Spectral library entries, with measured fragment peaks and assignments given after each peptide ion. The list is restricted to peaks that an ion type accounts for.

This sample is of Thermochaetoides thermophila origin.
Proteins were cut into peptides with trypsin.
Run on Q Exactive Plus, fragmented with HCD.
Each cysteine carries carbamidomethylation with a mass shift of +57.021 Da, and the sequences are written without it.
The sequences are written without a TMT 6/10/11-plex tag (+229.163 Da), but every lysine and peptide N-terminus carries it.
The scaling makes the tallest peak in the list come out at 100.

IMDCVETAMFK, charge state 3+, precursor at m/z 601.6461
102.055	3	E immonium
104.053	7	M immonium
120.080	9	F immonium
133.043	6	C(cam) immonium
145.097	3	internal TA-CO
173.092	3	internal TA
229.117	3	internal VE
230.170	13	whole tag
315.258	3	a1
343.253	7	b1
376.275	60	y1
474.294	10	b2
523.343	100	y2
589.320	34	b3
654.383	64	y3
721.355	10	a4
725.420	26	y4
749.351	90	b4
820.424	12	a5
826.468	24	y5
848.419	52	b5
937.500	4	y6-H2O
949.466	5	a6
977.461	23	b6
1060.498	12	b7-H2O
1078.508	6	b7
1131.536	3	b8-H2O
1149.545	7	b8
Match confidence: very strong

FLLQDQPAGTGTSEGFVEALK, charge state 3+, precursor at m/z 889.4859
120.080	7	F immonium
169.097	6	internal PA
217.081	4	internal SE
226.118	7	internal QP
230.170	28	whole tag
244.092	7	internal QD
274.102	4	internal SEG
327.165	5	internal PAGT
376.275	60	y1
377.238	7	b1
489.358	40	y2
490.322	19	b2
560.396	49	y3
603.406	29	b3
671.429	7	y4-H2O
689.438	72	y4
731.464	27	b4
788.507	43	y5
846.491	53	b5
846.953	5	y15++
935.576	13	y6
946.554	15	a6
974.549	100	b6
992.596	34	y7
1071.605	4	b7
1121.639	8	y8
1142.639	28	b8
1199.659	12	b9
1208.671	11	y9
1300.711	7	b10
1309.719	4	y10
1357.736	4	b11
1366.739	7	y11
Match confidence: very strong

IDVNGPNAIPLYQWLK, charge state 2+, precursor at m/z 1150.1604
159.091	2	W immonium
183.148	3	internal IP-CO
211.143	4	internal IP
230.170	38	whole tag
315.258	10	a1
343.254	14	b1
374.206	5	internal PLY
376.275	35	y1
458.280	59	b2
489.359	21	y2
502.264	8	internal PLYQ
529.353	5	a3
557.348	23	b3
643.398	6	a4
671.391	33	b4
675.438	26	y3
688.345	4	internal PLYQW
700.418	2	a5
728.412	25	b5
801.428	4	internal PLYQWL
803.497	17	y4
825.467	2	b6
911.512	3	a7
922.482	3	b7-NH3
939.509	20	b7
966.560	16	y5
982.550	14	a8
992.530	3	b8-H2O
993.519	6	b8-NH3
1010.545	55	b8
1079.637	5	y6
1095.635	10	a9
1105.613	3	b9-H2O
1106.602	11	b9-NH3
1123.629	66	b9
1141.159	5	p-H2O++
1141.651	23	p-NH3++
1159.673	5	y7-NH3
1176.694	100	y7
1289.777	8	y8
1333.762	3	b11
1360.818	3	y9
1496.829	2	b12
1497.825	3	b12 iso1
1571.917	6	y11
1624.884	2	b13
1628.934	5	y12
1742.977	3	y13
Match confidence: very strong